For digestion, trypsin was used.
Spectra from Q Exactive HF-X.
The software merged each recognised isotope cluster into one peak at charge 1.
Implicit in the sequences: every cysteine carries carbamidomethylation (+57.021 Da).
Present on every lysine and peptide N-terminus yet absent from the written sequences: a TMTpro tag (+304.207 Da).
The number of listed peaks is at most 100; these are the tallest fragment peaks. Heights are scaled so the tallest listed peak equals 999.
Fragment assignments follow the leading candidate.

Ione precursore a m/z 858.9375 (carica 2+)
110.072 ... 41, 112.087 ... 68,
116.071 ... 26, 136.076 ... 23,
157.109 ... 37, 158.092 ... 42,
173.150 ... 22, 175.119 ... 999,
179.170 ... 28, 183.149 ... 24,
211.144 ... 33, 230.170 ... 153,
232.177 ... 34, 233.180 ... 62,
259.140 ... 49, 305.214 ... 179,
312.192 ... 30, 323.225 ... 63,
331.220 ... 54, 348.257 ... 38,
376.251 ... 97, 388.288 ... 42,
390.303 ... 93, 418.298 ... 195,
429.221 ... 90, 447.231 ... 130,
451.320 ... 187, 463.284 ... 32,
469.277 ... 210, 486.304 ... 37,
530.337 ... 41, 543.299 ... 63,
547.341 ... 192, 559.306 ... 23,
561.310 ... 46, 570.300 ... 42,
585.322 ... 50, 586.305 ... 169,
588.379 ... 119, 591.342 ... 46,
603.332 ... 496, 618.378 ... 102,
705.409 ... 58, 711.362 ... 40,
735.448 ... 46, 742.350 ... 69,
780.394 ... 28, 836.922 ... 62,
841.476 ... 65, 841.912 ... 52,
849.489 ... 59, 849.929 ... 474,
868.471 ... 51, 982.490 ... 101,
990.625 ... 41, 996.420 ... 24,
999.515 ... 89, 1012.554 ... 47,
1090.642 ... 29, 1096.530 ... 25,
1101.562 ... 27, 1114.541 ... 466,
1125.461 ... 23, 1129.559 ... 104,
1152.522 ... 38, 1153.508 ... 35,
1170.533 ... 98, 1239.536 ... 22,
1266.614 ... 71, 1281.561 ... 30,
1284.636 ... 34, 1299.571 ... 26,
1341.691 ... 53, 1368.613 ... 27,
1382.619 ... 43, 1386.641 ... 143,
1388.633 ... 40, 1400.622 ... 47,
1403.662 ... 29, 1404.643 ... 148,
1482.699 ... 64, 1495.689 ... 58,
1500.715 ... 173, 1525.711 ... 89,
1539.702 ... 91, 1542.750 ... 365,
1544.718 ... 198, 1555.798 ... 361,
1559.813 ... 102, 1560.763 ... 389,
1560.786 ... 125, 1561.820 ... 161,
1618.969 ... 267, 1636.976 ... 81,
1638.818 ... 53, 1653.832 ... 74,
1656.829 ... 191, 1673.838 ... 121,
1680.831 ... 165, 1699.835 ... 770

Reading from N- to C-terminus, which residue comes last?
It is arginine (R).

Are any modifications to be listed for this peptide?
No modification to report.

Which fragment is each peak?
  175.119 y1 +R
  331.220 y2 +R
  603.332 y5 +GTN
  1170.533 y10
  1299.571 y11 +E
  418.298 b1 +I
  547.341 b2 +E
  618.378 b3 +A
  705.409 b4 +S
  868.471 b5 +Y
  999.515 b6 +M
  1114.541 b7 +D
  1386.641 b10 +GTN
  1542.750 b11 +R
  157.109 y1-H2O
  158.092 y1-NH3
  585.322 y5-H2O
  586.305 y5-NH3
  1152.522 y10-H2O
  1153.508 y10-NH3
  1281.561 y11-H2O
  1096.530 b7-H2O
  390.303 a1
  849.929 precursor-H2O++
  429.221 internal GTNR
  112.087 Imm-R-NH3
  136.076 Imm-Y
  305.214 tag ion

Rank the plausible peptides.
IEASYMDGTNRR
Estimated confidence: confident

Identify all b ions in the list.
b1, b2, b3, b4, b5, b6, b7, b10 and b11.

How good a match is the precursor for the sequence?
Against the calculated m/z of 858.9366, the error is +1.1 ppm.